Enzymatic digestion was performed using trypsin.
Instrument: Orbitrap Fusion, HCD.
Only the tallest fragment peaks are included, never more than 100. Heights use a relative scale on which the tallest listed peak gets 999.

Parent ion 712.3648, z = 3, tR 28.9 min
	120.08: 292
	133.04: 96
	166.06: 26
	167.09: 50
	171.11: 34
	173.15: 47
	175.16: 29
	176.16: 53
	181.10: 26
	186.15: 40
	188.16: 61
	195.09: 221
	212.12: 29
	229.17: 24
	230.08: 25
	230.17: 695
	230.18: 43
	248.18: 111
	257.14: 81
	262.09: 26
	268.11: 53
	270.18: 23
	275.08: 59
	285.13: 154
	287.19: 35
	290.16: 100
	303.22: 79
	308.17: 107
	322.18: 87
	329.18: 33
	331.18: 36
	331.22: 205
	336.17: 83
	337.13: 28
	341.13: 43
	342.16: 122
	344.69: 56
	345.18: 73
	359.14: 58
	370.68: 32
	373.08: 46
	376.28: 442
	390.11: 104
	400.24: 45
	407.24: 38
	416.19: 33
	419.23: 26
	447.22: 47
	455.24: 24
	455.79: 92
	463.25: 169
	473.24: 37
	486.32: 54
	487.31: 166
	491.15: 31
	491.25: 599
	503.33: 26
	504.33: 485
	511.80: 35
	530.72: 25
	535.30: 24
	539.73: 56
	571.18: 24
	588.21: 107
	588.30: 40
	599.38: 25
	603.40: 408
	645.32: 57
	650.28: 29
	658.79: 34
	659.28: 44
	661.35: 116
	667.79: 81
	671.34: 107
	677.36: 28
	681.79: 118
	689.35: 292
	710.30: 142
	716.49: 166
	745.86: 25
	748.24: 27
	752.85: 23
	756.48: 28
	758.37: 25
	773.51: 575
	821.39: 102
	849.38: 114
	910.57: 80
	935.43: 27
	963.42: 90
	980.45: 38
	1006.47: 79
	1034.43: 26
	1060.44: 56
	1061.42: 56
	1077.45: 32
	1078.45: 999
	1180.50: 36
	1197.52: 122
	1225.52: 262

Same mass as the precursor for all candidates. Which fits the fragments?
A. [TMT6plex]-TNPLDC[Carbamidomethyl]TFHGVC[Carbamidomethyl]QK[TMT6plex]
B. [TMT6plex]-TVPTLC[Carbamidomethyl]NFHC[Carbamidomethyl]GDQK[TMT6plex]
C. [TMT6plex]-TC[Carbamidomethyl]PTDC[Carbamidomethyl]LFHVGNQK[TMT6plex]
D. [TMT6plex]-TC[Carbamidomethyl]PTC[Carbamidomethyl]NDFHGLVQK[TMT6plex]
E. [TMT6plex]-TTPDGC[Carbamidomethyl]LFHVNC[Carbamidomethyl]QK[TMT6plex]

D = [TMT6plex]-TC[Carbamidomethyl]PTC[Carbamidomethyl]NDFHGLVQK[TMT6plex].

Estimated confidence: firm
Fragment annotation:
376.28,y1+
504.33,y2+
603.40,y3+
716.49,y4+
773.51,y5+
910.57,y6+
455.79,y6++
331.22,b1+
491.25,b2+
588.30,b3+
689.35,b4+
849.38,b5+
963.42,b6+
1078.45,b7+
1225.52,b8+
681.79,b9++
710.30,b10++
486.32,y2-H2O+
487.31,y2-NH3+
756.48,y5-NH3+
473.24,b2-H2O+
671.34,b4-H2O+
1060.44,b7-H2O+
1061.42,b7-NH3+
303.22,a1+
463.25,a2+
661.35,a4+
821.39,a5+
935.43,a6+
1197.52,a8+
167.09,internal HG-CO
171.11,internal GL
195.09,internal HG
230.08,internal ND
257.14,internal FH-CO
262.09,internal TC[Carbamidomethyl]
270.18,internal GLV
275.08,internal C[Carbamidomethyl]N
285.13,internal FH
308.17,internal HGL
341.13,internal C[Carbamidomethyl]PT-H2O
342.16,internal FHG
359.14,internal C[Carbamidomethyl]PT
390.11,internal C[Carbamidomethyl]ND
407.24,internal HGLV
455.24,internal FHGL
491.15,internal TC[Carbamidomethyl]ND
588.21,internal PTC[Carbamidomethyl]ND
120.08,imm. F
133.04,imm. C(cam)
230.17,tag ion